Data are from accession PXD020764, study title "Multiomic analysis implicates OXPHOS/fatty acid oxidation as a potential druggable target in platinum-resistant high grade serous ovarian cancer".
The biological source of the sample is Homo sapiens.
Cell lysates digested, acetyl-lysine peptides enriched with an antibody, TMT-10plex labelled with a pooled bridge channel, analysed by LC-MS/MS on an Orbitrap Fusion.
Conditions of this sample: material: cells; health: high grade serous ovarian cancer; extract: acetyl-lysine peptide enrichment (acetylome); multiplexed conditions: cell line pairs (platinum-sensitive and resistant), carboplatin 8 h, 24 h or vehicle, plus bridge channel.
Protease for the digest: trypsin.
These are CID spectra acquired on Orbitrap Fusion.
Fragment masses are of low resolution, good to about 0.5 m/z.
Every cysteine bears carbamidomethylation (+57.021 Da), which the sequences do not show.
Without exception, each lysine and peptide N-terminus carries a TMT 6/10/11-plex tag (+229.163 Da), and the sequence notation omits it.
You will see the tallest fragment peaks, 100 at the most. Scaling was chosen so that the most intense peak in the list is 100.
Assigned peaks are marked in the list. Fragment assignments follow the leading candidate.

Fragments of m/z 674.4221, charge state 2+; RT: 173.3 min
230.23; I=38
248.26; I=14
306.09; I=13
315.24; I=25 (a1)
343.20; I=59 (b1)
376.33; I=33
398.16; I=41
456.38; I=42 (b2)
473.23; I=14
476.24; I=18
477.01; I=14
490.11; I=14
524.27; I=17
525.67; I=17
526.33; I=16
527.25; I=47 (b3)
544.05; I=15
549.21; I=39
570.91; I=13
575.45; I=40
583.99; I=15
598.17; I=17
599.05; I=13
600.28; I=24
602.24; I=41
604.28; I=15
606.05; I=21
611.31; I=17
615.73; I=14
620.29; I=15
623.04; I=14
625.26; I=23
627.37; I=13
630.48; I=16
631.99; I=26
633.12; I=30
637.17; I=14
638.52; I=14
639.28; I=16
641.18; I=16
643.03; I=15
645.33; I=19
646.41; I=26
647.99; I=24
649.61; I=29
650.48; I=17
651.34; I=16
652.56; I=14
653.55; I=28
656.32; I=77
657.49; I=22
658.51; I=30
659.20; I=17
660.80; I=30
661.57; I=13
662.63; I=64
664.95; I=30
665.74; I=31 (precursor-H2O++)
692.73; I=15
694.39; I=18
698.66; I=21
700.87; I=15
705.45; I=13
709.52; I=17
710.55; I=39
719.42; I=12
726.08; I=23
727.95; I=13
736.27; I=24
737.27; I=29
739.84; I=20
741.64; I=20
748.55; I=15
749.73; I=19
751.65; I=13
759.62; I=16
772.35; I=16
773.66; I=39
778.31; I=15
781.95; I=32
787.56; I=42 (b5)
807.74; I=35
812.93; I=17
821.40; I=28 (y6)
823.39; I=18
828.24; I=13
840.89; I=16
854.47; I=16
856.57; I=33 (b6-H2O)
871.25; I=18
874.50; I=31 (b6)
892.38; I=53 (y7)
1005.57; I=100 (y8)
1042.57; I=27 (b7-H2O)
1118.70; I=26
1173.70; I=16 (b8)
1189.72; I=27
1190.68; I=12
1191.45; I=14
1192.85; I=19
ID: IIAFISWLR
P(correct): 0.99
Close rivals: none in contention
Mods: only the fixed ones
Calculated mass: 1346.8277 Da
Precursor error: +1.4 ppm
Matched intensity: 22%
Backbone bonds with an ion: 6 of 8
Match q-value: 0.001
Neutral mass: 1346.830 Da
Order not fixed by the main ion series: F4-I5, W7-L8